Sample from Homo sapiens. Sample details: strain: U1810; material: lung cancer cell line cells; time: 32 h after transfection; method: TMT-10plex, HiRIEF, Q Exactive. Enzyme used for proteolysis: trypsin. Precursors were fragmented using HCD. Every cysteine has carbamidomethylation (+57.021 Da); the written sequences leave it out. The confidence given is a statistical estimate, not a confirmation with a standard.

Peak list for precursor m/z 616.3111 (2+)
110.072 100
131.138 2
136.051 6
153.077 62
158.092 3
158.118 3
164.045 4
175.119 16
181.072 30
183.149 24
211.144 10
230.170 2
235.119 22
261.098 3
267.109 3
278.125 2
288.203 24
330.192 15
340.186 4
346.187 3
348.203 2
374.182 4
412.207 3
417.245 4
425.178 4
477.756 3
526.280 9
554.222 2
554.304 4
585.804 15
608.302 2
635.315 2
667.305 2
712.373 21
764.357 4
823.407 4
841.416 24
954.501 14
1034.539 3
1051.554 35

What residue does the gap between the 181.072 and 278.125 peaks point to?
A residue mass of 97.053, that of proline (P), matches the observed gap of 97.053.

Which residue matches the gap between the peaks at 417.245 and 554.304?
The observed gap, 137.059, agrees with the residue mass of histidine (H), 137.059.

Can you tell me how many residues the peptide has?
It has 10 residues.

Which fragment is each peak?
110.072 H immonium, 153.077 a1, 158.092 y1-NH3, 175.119 y1, 181.072 b1, 183.149 PL-CO internal, 211.144 PL internal, 267.109 HE internal, 278.125 b2, 288.203 y2, 340.186 PLE internal, 412.207 y7-H2O(2+), 417.245 y3, 425.178 EGTH internal, 477.756 y8(2+), 526.280 y9(2+), 554.304 y4, 635.315 PLEGTH internal, 712.373 y6, 823.407 y7-H2O, 841.416 y7, 954.501 y8, 1051.554 y9

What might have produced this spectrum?
[Carbamyl]-HPLEGTHELR - 0.99